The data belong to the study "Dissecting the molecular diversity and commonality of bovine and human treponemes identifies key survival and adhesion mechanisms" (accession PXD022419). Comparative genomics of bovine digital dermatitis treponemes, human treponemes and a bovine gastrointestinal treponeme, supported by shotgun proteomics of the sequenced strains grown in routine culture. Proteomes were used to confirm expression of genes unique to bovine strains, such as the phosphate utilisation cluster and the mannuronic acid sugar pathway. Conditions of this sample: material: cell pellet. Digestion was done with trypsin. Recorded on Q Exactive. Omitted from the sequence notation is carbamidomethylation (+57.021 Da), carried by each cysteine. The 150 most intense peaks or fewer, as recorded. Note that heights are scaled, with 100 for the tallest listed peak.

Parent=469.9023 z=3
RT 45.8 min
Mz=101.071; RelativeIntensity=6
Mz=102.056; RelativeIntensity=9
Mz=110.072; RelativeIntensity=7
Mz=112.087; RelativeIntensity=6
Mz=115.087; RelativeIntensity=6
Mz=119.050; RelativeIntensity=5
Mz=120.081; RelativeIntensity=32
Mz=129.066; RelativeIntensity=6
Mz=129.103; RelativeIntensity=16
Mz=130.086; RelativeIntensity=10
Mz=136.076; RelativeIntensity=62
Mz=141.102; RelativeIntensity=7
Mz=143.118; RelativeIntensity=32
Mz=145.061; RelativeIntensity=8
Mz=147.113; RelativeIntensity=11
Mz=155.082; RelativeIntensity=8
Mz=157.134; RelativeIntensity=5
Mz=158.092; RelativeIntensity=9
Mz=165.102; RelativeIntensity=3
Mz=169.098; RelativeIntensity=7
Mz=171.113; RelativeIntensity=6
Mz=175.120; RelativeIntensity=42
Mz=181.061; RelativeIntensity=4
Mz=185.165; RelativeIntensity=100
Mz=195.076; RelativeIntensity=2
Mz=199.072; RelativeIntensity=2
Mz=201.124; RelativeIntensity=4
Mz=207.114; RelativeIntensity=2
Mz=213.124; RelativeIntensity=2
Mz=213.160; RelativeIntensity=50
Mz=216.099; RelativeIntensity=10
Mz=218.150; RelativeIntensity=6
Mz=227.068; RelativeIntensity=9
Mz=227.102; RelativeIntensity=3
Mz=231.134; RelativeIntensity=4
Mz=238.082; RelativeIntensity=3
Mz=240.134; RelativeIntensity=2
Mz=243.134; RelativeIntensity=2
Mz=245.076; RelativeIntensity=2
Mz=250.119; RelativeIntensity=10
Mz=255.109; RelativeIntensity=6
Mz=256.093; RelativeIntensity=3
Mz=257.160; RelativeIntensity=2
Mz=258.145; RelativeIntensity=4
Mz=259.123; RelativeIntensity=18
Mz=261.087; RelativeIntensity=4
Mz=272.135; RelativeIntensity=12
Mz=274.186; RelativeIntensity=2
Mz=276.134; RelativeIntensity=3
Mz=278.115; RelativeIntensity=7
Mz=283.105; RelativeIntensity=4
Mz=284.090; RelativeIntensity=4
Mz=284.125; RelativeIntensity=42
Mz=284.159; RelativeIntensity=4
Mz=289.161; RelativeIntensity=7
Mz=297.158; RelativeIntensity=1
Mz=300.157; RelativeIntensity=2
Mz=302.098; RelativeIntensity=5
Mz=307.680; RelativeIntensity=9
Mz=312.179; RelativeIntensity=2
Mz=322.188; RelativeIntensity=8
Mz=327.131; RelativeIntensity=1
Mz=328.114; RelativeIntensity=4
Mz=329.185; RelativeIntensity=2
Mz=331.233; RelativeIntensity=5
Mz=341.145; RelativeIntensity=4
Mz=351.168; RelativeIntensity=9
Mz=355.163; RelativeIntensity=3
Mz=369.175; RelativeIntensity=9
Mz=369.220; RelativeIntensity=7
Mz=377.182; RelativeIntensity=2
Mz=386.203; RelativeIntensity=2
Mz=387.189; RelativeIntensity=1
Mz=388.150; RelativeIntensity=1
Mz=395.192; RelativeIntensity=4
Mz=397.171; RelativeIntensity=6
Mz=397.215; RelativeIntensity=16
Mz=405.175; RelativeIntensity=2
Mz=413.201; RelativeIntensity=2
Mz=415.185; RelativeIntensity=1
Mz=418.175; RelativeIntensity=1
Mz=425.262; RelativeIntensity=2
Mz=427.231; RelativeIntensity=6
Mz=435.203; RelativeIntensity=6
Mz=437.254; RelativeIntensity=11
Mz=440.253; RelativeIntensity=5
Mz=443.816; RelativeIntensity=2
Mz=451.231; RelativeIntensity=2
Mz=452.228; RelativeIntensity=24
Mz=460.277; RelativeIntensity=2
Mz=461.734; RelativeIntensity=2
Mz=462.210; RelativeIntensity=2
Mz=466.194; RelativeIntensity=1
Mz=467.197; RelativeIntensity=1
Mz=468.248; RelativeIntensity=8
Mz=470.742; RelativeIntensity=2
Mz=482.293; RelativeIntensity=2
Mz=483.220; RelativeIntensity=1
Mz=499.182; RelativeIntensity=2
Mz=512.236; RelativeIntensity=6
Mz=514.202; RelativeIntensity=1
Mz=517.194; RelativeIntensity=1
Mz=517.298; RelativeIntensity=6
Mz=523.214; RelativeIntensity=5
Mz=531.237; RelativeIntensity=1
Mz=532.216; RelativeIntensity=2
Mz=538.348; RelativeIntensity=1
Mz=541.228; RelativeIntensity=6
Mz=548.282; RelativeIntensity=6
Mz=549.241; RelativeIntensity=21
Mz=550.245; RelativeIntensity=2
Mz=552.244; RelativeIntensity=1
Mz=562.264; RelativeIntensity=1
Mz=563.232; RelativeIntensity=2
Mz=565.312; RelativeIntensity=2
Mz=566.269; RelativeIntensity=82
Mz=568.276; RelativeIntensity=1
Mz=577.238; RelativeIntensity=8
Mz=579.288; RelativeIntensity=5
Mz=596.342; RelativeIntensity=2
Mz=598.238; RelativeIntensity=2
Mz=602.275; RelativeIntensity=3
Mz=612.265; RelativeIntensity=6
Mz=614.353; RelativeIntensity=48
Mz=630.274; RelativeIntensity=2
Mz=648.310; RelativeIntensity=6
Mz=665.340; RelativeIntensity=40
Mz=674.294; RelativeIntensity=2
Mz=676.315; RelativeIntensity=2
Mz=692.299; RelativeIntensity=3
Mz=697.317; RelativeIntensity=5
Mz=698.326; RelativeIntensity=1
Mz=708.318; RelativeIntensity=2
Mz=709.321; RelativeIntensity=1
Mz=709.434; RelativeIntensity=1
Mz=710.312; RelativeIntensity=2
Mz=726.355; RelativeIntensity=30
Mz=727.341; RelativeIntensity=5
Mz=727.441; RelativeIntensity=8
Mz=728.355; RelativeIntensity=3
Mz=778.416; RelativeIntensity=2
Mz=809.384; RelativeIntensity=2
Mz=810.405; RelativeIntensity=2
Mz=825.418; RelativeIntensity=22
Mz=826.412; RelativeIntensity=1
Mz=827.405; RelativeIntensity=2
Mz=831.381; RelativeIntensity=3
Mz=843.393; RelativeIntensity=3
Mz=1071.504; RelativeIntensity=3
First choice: EN[Deamidated]GISGALVNYNR (confidence 0.98)
PTMs: deamidation on N2 | Molecular formula: C59H94N18O22 | Intensity explained: 33% | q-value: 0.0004 | Order not fixed by the main ion series: E1-N2, S5-A7
Peak identities:
y1	175.12
y2	289.16
y3	452.23
y4	566.27
y5	665.34
y6	778.42
b2	245.08
b3	302.10
b4	415.19
b7	630.27
y1-NH3	158.09
y2-NH3	272.14
y3-NH3	435.20
y4-NH3	549.24
y5-NH3	648.31
b2-H2O	227.07
b3-H2O	284.09
b4-H2O	397.17
b6-H2O	541.23
b7-H2O	612.27
a1	102.06
a4	387.19
a7	602.28
internal SGA	216.10
internal GIS-H2O	240.13
internal GIS	258.15
internal ISGA	329.19
internal VNY	377.18
imm. R-NH3	112.09
imm. Y	136.08
y4-NH3 13C	550.25